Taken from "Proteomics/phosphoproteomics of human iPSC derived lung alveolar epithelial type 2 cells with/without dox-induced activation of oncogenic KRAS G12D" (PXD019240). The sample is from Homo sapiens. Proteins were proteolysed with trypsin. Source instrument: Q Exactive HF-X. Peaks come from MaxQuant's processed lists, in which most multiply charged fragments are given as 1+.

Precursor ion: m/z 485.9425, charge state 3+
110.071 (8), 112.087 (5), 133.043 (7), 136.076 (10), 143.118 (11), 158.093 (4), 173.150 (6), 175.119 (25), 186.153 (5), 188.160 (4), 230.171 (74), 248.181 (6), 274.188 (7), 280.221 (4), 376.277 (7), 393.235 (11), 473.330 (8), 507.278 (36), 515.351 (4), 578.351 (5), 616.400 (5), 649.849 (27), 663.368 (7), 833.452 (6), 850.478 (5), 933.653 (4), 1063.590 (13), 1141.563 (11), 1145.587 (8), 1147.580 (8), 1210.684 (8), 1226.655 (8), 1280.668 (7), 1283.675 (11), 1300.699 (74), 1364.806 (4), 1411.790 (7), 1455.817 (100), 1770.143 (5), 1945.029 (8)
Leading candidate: [TMT6plex]-YNVGC[Carbamidomethyl]TK[TMT6plex]R (prob. 99%)
Mods: a TMT 6/10/11-plex tag on the N-terminus, carbamidomethylation on C5 and a TMT 6/10/11-plex tag on K7
Mass error: -0.9 ppm
Intensity explained: 55%
Backbone bonds with an ion: 5 of 7
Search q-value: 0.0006
Protein: Polyhomeotic-like protein 2 (PHC2, Q8IXK0)
Residues: 669-676
Taxon: Homo sapiens
Order not shown by the fragments: C5-K7
Peak identities: 112.087 = imm R-NH3; 133.043 = imm C(cam); 136.076 = imm Y; 158.093 = y1-NH3; 175.119 = y1; 230.171 = tag ion; 393.235 = b1; 507.278 = b2; 515.351 = y2-NH3; 578.351 = a3; 616.400 = y3-NH3; 663.368 = b4; 833.452 = y5-NH3; 850.478 = y5; 1063.590 = y7; 1455.817 = precursor